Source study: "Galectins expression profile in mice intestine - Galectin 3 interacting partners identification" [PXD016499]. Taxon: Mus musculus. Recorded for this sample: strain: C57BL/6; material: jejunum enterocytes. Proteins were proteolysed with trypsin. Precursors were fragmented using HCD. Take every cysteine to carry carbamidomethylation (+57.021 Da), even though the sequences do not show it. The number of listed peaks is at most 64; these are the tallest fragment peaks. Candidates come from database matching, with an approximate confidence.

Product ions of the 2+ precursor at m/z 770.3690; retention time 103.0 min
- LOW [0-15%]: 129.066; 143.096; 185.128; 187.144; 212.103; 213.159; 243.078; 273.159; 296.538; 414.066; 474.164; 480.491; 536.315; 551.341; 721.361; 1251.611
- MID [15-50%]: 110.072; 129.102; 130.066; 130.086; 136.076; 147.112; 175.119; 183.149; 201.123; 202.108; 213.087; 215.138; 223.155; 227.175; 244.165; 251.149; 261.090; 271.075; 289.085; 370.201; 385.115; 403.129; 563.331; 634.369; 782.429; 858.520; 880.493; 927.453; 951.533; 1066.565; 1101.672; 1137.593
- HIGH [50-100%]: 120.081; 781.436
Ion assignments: {"175.119": "y1 +R", "563.331": "y4 +FQL", "634.369": "y5 +A", "781.436": "y6 +F", "880.493": "y7 +V", "951.533": "y8 +A", "1066.565": "y9 +D", "1137.593": "y10 +A", "289.085": "b2 +[Delta:H(2)C(2)]-DM[Oxidation]", "403.129": "b3 +N", "474.164": "b4 +A", "271.075": "b2-H2O", "385.115": "b3-H2O", "261.090": "a2", "120.081": "imm. F"}
First choice: [Delta:H(2)C(2)]-DM[Oxidation]NADAVFAFQLR, 80%
Neutral mass: 1538.723 Da